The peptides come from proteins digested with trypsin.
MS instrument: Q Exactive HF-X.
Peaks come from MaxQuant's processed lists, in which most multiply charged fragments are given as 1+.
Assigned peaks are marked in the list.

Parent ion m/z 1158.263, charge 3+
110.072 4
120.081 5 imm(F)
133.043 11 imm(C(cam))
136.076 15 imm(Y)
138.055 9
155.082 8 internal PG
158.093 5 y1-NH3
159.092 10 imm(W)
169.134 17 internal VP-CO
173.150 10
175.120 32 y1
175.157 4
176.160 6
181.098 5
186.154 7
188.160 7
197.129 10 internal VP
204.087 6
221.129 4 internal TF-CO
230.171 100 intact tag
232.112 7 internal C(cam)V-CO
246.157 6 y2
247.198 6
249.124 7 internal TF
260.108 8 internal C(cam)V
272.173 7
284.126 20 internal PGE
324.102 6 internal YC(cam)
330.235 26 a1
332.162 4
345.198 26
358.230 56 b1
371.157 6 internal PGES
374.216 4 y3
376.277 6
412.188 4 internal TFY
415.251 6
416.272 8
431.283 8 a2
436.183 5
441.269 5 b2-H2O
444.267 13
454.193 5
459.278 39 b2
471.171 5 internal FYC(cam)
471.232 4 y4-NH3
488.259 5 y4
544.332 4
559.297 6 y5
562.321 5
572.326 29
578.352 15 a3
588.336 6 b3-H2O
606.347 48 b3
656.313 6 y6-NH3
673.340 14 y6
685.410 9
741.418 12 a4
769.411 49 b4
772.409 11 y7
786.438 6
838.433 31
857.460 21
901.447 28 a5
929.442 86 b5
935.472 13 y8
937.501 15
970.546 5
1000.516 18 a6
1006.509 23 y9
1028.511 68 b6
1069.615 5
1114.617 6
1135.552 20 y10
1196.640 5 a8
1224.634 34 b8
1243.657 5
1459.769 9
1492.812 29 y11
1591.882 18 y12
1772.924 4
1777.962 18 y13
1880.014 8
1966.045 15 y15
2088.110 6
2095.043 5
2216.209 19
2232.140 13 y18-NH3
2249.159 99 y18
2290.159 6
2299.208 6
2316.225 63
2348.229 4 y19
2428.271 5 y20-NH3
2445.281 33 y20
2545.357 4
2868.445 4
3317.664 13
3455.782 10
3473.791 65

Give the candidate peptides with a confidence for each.
(tmt)-QTFYC(cam)VPVPGESTWVK(tmt)EAYVNANQAR [secure, 99%]

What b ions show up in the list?
b1, b2, b3, b4, b5, b6 and b8.